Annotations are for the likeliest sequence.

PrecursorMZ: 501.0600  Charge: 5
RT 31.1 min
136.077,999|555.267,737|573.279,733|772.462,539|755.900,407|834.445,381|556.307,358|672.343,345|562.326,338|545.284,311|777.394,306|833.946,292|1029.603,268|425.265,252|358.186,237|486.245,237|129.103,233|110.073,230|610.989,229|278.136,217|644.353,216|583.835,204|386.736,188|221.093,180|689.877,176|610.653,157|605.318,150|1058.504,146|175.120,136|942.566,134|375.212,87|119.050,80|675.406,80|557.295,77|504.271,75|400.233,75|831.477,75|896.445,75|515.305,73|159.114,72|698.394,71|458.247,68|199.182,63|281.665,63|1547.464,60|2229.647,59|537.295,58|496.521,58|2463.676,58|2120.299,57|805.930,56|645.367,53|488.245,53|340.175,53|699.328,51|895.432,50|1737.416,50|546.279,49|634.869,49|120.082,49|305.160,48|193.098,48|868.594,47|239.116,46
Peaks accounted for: immonium H at 110.073; b3^2 at 136.077; y1 at 175.120; int(YG-CO) at 193.098; int(YG) at 221.093; int(TH) at 239.116; b6-H2O^2 at 278.136; y4^2 at 281.665; b4-H2O at 340.175; b4 at 358.186; y6^2 at 386.736; y3 at 425.265; a5 at 458.247; b5 at 486.245; y13^3 at 504.271; y9^2 at 515.305; y14^3 at 537.295; a6 at 545.284; b6-H2O at 555.267; y15^3 at 556.307; y4 at 562.326; b6 at 573.279; y10^2 at 583.835; y16^3 at 610.653; y16^3 isotope at 610.989; a7 at 644.353; b7 at 672.343; y5 at 675.406; y12-NH3^2 at 689.877; y12^2 at 698.394; y13^2 at 755.900; y6 at 772.462; y15^2 at 833.946; y15^2 isotope at 834.445; y8 at 942.566; y9 at 1029.603
Putative peptide: RGGSQSVYGVDQTHSGLPLHHIR 0.90
Calculated mass: 2500.2684 Da | Precursor error: -1.9 ppm | Matched intensity: 80% | Protein match: CASP8 and FADD-like apoptosis regulator (CFLAR, O15519) | Location: 315-337 | Organism: Homo sapiens | Residues whose order the peaks leave open: R1-G3, Q12-T13, G16-L17, H21-I22

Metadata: Source organism: Homo sapiens. Fragmented using HCD.